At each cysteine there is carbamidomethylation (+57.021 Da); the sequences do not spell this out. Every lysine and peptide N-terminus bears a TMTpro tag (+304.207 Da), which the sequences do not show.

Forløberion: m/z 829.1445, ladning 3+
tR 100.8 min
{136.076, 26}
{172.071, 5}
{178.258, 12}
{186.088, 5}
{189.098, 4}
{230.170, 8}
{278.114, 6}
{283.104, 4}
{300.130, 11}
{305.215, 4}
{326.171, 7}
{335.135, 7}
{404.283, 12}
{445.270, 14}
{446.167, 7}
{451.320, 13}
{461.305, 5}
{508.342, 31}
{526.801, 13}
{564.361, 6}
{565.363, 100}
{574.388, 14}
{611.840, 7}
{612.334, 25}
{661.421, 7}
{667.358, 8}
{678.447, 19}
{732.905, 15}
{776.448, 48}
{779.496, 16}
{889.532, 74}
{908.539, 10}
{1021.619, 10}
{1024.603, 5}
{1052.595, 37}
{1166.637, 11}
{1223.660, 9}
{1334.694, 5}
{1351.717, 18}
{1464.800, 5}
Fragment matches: 451.320 [y1]; 508.342 [y2]; 565.363 [y3]; 678.447 [y4]; 779.496 [y5]; 908.539 [y6]; 1021.619 [y7]; 404.283 [b1]; 461.305 [b2]; 574.388 [b3]; 661.421 [b4]; 776.448 [b5]; 889.532 [b6]; 1052.595 [b7]; 1166.637 [b8]; 1223.660 [b9]; 1351.717 [b10]; 1464.800 [b11]; 1334.694 [b10-NH3]; 1024.603 [a7]; 172.071 [internal NG]; 186.088 [internal GQ]; 278.114 [internal YN]; 300.130 [internal NGQ]; 335.135 [internal YNG]; 136.076 [immonium Y]; 305.215 [tag ion]
Best candidate: VGLSDLYNGQILETIGGK (high)
PTMs: only the fixed ones | Explained intensity: 80% | Bond coverage: 17 of 17 | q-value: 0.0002 | Protein: Periostin (Postn, Q62009) | Protein's organism: Mus musculus | Observed mass: 2484.412 Da | Order not shown by the fragments: none

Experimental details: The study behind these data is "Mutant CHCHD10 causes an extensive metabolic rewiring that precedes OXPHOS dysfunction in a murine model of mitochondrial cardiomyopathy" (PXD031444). organism=Mus musculus. Sample conditions: material: heart. Proteins were digested with trypsin. The instrument in this experiment was Orbitrap Fusion Lumos; ions were fragmented by HCD.